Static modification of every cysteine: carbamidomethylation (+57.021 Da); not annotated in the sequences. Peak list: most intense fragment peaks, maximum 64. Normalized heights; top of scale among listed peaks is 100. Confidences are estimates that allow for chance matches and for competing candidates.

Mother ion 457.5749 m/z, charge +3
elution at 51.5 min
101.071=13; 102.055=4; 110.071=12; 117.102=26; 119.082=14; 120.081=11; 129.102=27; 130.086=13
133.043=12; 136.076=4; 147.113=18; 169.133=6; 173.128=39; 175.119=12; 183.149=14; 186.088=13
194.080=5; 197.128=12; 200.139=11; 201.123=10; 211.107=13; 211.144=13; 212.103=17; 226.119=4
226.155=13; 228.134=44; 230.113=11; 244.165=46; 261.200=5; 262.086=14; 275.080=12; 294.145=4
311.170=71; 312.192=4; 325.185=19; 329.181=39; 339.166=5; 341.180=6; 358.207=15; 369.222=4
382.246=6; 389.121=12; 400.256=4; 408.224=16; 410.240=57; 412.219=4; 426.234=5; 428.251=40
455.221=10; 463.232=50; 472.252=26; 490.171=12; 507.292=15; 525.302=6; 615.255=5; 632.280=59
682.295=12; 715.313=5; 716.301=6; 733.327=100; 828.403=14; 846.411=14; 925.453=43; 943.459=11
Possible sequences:
1. VQTVPLTCNNPK, probability 99%
Mods: only the fixed ones | Elemental formula: C58H99N17O19S | Precursor mass error: +0.4 ppm | Explained intensity: 85% | Cleavages seen: 10 of 11 | Observed mass: 1369.703 Da | Order not fixed by the main ion series: V1-Q2
Peak annotations:
* 147.113 = y_1
* 244.165 = y_2
* 358.207 = y_3
* 472.252 = y_4
* 632.280 = y_5
* 733.327 = y_6
* 846.411 = y_7
* 943.459 = y_8
* 228.134 = b_2
* 329.181 = b_3
* 428.251 = b_4
* 525.302 = b_5
* 129.102 = y_1-H2O
* 130.086 = y_1-NH3
* 226.155 = y_2-H2O
* 341.180 = y_3-NH3
* 455.221 = y_4-NH3
* 615.255 = y_5-NH3
* 715.313 = y_6-H2O
* 716.301 = y_6-NH3
* 828.403 = y_7-H2O
* 925.453 = y_8-H2O
* 463.232 = y_8-H2O 2+
* 211.107 = b_2-NH3
* 311.170 = b_3-H2O
* 410.240 = b_4-H2O
* 507.292 = b_5-H2O
* 200.139 = a_2
* 400.256 = a_4
* 169.133 = internal-VP-CO
* 173.128 = internal-TV-CO
* 183.149 = internal-PL-CO
* 197.128 = internal-VP
* 201.123 = internal-TV
* 211.144 = internal-PL
* 212.103 = internal-NP
* 230.113 = internal-QT
* 262.086 = internal-TC
* 275.080 = internal-CN
* 312.192 = internal-PLT
* 389.121 = internal-CNN
* 426.234 = internal-QTVP
* 490.171 = internal-TCNN
* 101.071 = immonium Q
* 133.043 = immonium C(cam)

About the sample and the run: Protein digestion was performed with trypsin. Data acquired on Q Exactive Plus.